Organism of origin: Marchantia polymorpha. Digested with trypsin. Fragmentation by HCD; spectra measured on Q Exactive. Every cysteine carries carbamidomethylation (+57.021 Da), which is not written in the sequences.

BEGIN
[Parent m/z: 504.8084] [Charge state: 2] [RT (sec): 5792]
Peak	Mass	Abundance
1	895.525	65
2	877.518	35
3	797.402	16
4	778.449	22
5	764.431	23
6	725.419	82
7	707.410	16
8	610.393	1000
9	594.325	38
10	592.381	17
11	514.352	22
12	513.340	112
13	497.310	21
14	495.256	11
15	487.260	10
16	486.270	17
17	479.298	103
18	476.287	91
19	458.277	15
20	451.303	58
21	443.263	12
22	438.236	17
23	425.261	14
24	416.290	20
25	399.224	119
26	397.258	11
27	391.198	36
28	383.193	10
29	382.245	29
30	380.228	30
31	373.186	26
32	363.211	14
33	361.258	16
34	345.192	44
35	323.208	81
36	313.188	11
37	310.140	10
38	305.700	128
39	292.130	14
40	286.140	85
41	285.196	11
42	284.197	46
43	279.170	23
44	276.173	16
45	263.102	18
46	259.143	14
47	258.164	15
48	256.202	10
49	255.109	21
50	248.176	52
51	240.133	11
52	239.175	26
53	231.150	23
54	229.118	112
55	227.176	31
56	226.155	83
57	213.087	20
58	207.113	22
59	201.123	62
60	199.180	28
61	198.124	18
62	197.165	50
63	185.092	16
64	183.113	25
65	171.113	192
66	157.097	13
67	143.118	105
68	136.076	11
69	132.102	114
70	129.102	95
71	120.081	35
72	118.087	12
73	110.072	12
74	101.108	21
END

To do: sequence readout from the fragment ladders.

The precursor sits at m/z 504.8084 with charge 2+, so the neutral mass is 1007.602 Da.

y ions, from the C-terminus, starting at water plus a proton (19.018):
y1 132.102: +113.084 = L/I
y ion 416.290: +284.188 = tentatively K + R, order unknown
y ion 513.340: +97.050 = P
y ion 610.393: +97.053 = P
y ion 725.419: +115.026 = D
y ion 895.525: +170.106 = tentatively A + V, or G + L/I, order unknown
Subtract the last y ion from the whole peptide (MH+): 113.08 = L/I

For the b series, read from the N-terminus and start from a proton (1.007):
b2 171.113: +170.106 = tentatively A + V, or G + L/I, order unknown
b3 284.197: +113.084 = L/I
b4 399.224: +115.027 = D
b ion 778.449: +379.225 = a stretch of undetermined residues
b ion 877.518: +99.069 = V
The whole peptide (MH+ - H2O) lies 113.08 above the last b ion, matching L/I

Between the cleavages of b 171.113 and y 895.525, by the precursor mass: 57.02 = G
Between the cleavages of b 778.449 and y 416.290, by the precursor mass: 185.12 = tentatively G + K, order unknown

That gives LGLDPP[185.12]VL; these steps do not settle the rest. Any L could be I.

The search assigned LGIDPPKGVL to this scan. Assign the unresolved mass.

185.12 Da is KG, whose residues add up to 185.116.
Total: 1007.602 Da calculated, 1007.602 Da from the precursor.

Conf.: 0.99
Fragment annotation:
- y1, 132.10
- y4, 416.29
- y5, 513.34
- y6, 610.39
- y6^2+, 305.70
- y7, 725.42
- y7^2+, 363.21
- y9, 895.53
- b2, 171.11
- b3, 284.20
- b4, 399.22
- b8, 778.45
- b9, 877.52
- y7-H2O, 707.41
- a2, 143.12
- a3, 256.20
- internal-GV-CO, 129.10
- internal-GV, 157.10
- internal-DP-CO, 185.09
- internal-ID-CO, 201.12
- internal-DP, 213.09
- internal-PK, 226.16
- internal-ID, 229.12
- internal-GID, 286.14
- internal-DPP, 310.14
- internal-PPK, 323.21
- internal-PPKG, 380.23
- internal-PKGV, 382.25
- internal-GIDP, 383.19
- internal-DPPK, 438.24
- internal-PPKGV, 479.30
- K immonium, 101.11